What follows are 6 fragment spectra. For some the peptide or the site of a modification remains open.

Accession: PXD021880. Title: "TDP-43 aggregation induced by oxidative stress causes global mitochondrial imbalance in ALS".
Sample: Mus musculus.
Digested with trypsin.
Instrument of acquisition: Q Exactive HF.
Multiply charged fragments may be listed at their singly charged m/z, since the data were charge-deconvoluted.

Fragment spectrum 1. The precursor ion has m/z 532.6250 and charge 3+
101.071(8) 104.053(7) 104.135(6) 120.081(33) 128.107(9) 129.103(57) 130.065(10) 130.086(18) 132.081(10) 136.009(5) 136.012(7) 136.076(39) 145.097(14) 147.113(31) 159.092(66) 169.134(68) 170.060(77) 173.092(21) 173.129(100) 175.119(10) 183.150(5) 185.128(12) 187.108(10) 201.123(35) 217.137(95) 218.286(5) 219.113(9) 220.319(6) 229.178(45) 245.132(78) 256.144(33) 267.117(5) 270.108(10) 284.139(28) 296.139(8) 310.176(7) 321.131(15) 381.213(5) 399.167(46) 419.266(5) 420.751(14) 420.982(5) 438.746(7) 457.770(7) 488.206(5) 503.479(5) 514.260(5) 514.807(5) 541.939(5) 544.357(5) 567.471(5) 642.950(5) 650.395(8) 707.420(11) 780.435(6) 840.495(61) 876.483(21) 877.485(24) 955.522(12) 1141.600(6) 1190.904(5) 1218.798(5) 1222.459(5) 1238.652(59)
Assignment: IMLPWDPSGK[+57.0215]IGPK (unlikely, 35%)
Measured neutral mass: 1594.853 Da
What each peak is: M immonium = 104.053 | y1-H2O = 129.103 | y1-NH3 = 130.086 | y1 = 147.113 | W immonium = 159.092 | a2 = 217.137 | b2 = 245.132 | PWD internal = 399.167 | y8++ = 420.751 | y8 = 840.495 | y9 = 955.522 | y10 = 1141.600 | y11 = 1238.652

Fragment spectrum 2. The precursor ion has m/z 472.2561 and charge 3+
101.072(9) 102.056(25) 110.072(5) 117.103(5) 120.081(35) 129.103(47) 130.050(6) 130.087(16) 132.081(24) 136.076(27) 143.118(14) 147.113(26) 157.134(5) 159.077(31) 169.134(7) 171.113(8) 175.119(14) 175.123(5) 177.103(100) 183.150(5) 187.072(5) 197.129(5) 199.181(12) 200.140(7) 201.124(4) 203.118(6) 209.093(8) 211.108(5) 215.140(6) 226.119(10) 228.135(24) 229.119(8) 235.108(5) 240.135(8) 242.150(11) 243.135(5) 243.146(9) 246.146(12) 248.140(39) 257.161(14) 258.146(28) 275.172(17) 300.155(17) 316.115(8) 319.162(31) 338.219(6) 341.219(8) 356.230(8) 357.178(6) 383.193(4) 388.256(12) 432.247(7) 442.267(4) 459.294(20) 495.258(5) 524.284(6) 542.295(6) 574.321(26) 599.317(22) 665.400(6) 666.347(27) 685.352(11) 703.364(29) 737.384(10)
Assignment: NKLE[+57.0215]GLEDALQK (likely, 75%)
Measured neutral mass: 1413.746 Da
What each peak is: Q immonium = 101.072 | E immonium = 102.056 | y1-H2O = 129.103 | y1-NH3 = 130.087 | y1 = 147.113 | b2-NH3 = 226.119 | b2 = 243.146 | y2-H2O = 257.161 | y2-NH3 = 258.146 | y2 = 275.172 | GLE internal = 300.155 | EDA internal = 316.115 | b3-H2O = 338.219 | b3 = 356.230 | LE[+57.0215]G internal = 357.178 | y3 = 388.256 | y4-NH3 = 442.267 | y4 = 459.294 | b4-H2O = 524.284 | b4 = 542.295 | y5 = 574.321 | b5 = 599.317 | y6-H2O = 685.352 | y6 = 703.364

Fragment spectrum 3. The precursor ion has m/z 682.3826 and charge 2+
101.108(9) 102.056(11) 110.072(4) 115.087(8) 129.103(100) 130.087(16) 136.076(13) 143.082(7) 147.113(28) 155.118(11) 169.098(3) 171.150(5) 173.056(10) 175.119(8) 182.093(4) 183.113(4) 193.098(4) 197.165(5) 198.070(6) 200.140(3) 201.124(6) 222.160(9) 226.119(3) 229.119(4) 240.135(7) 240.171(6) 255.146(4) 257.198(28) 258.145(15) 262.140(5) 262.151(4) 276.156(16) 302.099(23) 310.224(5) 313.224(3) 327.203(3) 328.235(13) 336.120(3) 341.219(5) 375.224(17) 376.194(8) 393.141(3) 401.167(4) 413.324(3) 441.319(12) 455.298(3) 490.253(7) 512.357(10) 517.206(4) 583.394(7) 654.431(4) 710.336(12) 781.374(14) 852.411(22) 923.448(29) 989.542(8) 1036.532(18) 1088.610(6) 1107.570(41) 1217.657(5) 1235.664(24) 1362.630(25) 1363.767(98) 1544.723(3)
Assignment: KALE[+57.0215]AKAATFEK (unlikely, 20%); alternatively KALEAK[+57.0215]AATFEK (unlikely, 20%)
Positional isomers that this scan does not fully resolve.
Measured neutral mass: 1362.751 Da
What each peak is under the best match: a1 = 101.108 | E immonium = 102.056 | y1-H2O = 129.103 | y1-NH3 = 130.087 | y1 = 147.113 | b2-NH3 = 183.113 | b2 = 200.140 | y2-H2O = 258.145 | y2 = 276.156 | b3 = 313.224 | b10 = 1088.610 | b11 = 1217.657 | y11 = 1235.664 | parent = 1363.767

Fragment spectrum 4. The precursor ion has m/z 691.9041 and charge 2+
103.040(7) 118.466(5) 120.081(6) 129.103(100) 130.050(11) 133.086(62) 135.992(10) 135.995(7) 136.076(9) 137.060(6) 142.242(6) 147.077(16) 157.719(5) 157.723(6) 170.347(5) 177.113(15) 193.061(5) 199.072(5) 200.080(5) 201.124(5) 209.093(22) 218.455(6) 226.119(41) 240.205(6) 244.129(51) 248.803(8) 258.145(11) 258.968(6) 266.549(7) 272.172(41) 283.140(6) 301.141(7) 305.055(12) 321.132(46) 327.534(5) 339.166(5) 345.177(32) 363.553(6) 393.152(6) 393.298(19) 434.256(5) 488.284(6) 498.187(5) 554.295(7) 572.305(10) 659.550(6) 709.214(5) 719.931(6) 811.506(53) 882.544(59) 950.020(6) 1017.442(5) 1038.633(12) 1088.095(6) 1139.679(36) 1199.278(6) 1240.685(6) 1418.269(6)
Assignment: N[+0.9840]KTGVAPIIDVVR (likely, 75%)
Measured neutral mass: 1381.794 Da
What each peak is: b2-H2O = 226.119 | b2 = 244.129 | TGV internal = 258.145 | b3 = 345.177 | y4 = 488.284 | b6-H2O = 554.295 | b6 = 572.305 | y7 = 811.506 | y8 = 882.544 | y10 = 1038.633 | y11 = 1139.679

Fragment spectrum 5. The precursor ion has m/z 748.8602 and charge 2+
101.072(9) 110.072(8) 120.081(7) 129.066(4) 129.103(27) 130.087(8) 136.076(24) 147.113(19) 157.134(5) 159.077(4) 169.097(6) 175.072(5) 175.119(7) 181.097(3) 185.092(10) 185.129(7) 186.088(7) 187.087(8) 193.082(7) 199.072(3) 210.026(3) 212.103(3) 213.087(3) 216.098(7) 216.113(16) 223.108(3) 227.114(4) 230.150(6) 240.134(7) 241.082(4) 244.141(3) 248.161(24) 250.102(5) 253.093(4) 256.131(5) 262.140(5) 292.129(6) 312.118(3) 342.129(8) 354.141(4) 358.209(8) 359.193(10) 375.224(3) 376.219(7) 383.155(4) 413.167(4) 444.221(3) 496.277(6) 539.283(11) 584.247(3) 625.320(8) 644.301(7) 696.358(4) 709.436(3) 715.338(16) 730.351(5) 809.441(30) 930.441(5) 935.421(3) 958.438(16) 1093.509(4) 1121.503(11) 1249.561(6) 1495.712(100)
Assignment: not identified
Measured neutral mass: 1495.706 Da

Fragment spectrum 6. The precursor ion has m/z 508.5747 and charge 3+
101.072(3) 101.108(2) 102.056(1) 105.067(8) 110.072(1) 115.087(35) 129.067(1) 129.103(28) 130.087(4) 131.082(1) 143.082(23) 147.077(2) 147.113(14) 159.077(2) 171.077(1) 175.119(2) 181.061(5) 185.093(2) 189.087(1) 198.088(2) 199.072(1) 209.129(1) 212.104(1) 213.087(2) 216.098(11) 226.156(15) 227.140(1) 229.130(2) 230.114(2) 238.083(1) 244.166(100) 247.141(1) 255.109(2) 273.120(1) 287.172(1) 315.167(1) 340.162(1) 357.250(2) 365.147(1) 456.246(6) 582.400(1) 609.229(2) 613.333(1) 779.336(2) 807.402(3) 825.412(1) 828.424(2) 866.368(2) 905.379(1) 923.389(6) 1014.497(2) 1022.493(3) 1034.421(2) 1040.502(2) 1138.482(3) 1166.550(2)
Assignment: AASQGSGLKTS[+79.9663]PDPK (probable, 85%); alternatively AASQGSGLKT[+79.9663]SPDPK (unlikely, 15%)
Positional isomers that this scan does not fully resolve.
Calculated monoisotopic mass: 1522.7029 Da | Precursor mass error: -0.4 ppm | Source protein: Lysine-rich nucleolar protein 1 (Knop1, Q9Z2Q2) | Measured neutral mass: 1522.702 Da
What each peak is under the best match: Q immonium = 101.072 | K immonium = 101.108 | a2 = 115.087 | y1-H2O = 129.103 | y1-NH3 = 130.087 | AS-CO internal = 131.082 | b2 = 143.082 | y1 = 147.113 | AS internal = 159.077 | PD-CO internal = 185.093 | SQ-H2O internal = 198.088 | b3-H2O = 212.104 | PD internal = 213.087 | SQ internal = 216.098 | y2-H2O = 226.156 | y2-NH3 = 227.140 | b3 = 230.114 | y2 = 244.166 | SQG-H2O internal = 255.109 | SQG internal = 273.120 | GSGL internal = 315.167 | b4-H2O = 340.162 | y4 = 456.246 | y9 = 1022.493 | y11 = 1166.550